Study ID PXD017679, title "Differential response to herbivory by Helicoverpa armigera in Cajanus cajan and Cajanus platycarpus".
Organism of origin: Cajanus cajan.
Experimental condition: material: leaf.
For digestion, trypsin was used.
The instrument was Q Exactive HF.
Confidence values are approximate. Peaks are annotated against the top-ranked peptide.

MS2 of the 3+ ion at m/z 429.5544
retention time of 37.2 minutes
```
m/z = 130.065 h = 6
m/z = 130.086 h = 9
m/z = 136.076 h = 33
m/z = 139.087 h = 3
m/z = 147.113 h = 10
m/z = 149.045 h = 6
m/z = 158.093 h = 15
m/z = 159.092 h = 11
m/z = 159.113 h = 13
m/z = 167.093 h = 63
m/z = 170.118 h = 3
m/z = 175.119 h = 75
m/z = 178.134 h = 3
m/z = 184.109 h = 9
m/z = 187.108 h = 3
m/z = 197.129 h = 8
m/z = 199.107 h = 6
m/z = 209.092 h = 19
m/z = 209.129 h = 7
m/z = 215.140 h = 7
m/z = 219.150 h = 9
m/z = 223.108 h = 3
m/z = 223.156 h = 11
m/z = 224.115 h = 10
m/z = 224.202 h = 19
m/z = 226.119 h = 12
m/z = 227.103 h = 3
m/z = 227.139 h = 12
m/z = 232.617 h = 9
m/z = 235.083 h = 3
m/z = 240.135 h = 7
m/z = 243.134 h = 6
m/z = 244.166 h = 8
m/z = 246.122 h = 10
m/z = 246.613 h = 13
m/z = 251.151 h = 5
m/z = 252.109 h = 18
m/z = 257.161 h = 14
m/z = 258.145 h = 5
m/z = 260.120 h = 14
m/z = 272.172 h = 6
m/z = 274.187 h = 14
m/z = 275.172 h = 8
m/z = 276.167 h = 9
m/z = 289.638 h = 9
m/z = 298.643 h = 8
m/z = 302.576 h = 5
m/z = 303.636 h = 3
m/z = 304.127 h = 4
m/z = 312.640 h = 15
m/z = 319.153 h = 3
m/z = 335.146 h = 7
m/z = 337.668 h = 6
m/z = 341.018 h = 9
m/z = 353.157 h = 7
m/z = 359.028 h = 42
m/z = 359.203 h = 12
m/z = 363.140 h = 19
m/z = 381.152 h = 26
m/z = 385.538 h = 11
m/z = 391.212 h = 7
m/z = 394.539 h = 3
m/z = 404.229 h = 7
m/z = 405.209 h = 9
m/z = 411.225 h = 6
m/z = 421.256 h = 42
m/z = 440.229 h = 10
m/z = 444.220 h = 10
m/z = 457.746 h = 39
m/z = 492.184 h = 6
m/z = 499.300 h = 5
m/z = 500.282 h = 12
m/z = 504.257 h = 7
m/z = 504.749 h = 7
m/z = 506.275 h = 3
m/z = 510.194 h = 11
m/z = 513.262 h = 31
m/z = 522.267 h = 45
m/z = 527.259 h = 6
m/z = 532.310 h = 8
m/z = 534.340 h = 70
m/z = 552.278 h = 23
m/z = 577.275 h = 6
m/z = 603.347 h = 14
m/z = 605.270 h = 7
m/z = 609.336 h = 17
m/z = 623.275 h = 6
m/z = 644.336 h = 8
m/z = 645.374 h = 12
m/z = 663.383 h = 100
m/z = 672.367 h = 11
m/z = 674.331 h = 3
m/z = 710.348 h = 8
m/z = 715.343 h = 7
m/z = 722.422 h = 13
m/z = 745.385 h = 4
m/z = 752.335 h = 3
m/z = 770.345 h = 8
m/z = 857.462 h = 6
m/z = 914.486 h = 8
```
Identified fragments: [(175.119, "y(1) +R"), (274.187, "y(2) +V"), (421.256, "y(3) +F"), (534.340, "y(4) +L"), (663.383, "y(5) +E"), (857.462, "y(6) +H[+57.0215]"), (914.486, "y(7) +G"), (457.746, "y(7)++"), (522.267, "y(8)++ +E"), (391.212, "y(9)+++ +K"), (312.640, "b(5)++"), (158.093, "y(1)-NH3"), (257.161, "y(2)-NH3"), (404.229, "y(3)-NH3"), (645.374, "y(5)-H2O"), (513.262, "y(8)-H2O++"), (226.119, "b(2)-H2O"), (227.103, "b(2)-NH3"), (303.636, "b(5)-H2O++"), (304.127, "b(5)-NH3++"), (363.140, "int EGH[+57.0215]-H2O"), (381.152, "int EGH[+57.0215]"), (510.194, "int EGH[+57.0215]E")]
Peptide call: DKEGH[+57.0215]ELFVR, probability 90%
Mods: carbamidomethylation on H5
Molecular formula: C56H87N17O18
Theoretical neutral mass: 1285.6415 Da
Backbone bonds with an ion: 9 of 9
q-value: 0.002
Protein match: Photosystem II CP47 reaction center protein (psbB, A0A1D8DAV3)
Residues: 353-362
Observed mass: 1285.641 Da
Residues the ladder does not order: none